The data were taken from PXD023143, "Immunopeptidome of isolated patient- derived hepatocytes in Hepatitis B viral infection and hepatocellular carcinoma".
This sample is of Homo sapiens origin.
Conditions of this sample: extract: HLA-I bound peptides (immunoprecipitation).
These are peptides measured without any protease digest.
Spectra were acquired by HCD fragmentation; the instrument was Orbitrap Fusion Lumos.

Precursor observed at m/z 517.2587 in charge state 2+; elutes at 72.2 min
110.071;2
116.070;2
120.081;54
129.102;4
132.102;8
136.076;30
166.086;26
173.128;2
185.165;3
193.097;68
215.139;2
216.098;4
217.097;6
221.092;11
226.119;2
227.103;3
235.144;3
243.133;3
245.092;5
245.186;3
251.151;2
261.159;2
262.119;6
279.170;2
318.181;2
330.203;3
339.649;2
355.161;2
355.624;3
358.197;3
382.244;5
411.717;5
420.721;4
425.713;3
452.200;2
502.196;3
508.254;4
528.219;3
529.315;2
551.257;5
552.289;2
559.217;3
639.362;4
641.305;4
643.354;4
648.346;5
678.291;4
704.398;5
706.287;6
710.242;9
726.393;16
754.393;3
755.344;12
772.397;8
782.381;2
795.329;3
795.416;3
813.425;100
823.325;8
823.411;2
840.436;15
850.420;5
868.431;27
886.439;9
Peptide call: GYSSRFGLF
Confidence: confident
Competing matches: none
Modified residues: none
Molecular formula: C49H68N12O13
Explained intensity: 69%
Backbone bonds with an ion: 6 of 8
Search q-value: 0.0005
Neutral mass: 1032.503 Da
Order not fixed by the main ion series: G1-Y2, F6-G7
Peak labels:
110.071;2 (?)
116.070;2 (?)
120.081;54 (imm. F)
129.102;4 (?)
132.102;8 (?)
136.076;30 (imm. Y)
166.086;26 (y1)
173.128;2 (?)
185.165;3 (?)
193.097;68 (a2)
215.139;2 (?)
216.098;4 (?)
217.097;6 (?)
221.092;11 (b2)
226.119;2 (?)
227.103;3 (?)
235.144;3 (?)
243.133;3 (?)
245.092;5 (?)
245.186;3 (?)
251.151;2 (?)
261.159;2 (y2-18)
262.119;6 (?)
279.170;2 (y2)
318.181;2 (y3-18)
330.203;3 (?)
339.649;2 (?)
355.161;2 (?)
355.624;3 (?)
358.197;3 (?)
382.244;5 (?)
411.717;5 (?)
420.721;4 (?)
425.713;3 (b8-18^2+)
452.200;2 (?)
502.196;3 (?)
508.254;4 (precursor-18^2+)
528.219;3 (?)
529.315;2 (?)
551.257;5 (b5)
552.289;2 (?)
559.217;3 (?)
639.362;4 (y5)
641.305;4 (?)
643.354;4 (?)
648.346;5 (?)
678.291;4 (?)
704.398;5 (?)
706.287;6 (?)
710.242;9 (?)
726.393;16 (y6)
754.393;3 (?)
755.344;12 (b7)
772.397;8 (?)
782.381;2 (?)
795.329;3 (?)
795.416;3 (y7-18)
813.425;100 (y7)
823.325;8 (?)
823.411;2 (?)
840.436;15 (a8)
850.420;5 (b8-18)
868.431;27 (b8)
886.439;9 (?)